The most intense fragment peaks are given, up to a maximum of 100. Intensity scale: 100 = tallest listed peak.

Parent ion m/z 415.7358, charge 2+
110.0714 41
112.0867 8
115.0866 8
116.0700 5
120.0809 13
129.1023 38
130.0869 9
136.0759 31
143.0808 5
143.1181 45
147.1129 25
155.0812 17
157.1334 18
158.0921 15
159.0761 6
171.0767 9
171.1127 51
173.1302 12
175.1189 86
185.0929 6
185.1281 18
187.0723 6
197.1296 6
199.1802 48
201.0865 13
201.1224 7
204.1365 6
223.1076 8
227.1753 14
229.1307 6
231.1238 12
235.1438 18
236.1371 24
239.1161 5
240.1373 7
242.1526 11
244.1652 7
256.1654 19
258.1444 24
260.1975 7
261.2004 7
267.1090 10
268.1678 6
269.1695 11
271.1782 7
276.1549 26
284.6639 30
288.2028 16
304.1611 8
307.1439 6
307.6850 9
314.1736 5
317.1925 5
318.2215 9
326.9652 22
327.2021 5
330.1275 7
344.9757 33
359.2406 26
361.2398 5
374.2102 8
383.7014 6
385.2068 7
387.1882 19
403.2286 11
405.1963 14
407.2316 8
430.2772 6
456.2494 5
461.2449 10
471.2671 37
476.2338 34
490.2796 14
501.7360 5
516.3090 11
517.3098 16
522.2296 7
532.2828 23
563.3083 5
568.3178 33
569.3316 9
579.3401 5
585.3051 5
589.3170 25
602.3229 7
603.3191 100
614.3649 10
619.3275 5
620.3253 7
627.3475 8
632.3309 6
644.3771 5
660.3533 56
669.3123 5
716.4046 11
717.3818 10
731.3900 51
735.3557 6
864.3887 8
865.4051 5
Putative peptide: VAALAEEK 0.99
Chemical formula: C36H63N9O13
Backbone bonds with an ion: 7 of 7
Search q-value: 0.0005
Observed mass: 829.457 Da
Identified fragments:
y1-H2O	129.10
y1-NH3	130.09
a2	143.12
y1	147.11
b2	171.11
b3	242.15
internal AAL	256.17
y2-H2O	258.14
y2	276.15
internal AALA	327.20
internal AEE	330.13
internal ALAE	385.21
y3-H2O	387.19
y3	405.20
y4	476.23
y5	589.32
y6	660.35
y7	731.39

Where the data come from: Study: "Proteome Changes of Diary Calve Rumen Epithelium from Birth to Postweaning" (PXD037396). Taxon: Bos taurus. The sample was digested using trypsin. Spectra were acquired by HCD fragmentation; the instrument was Q Exactive HF.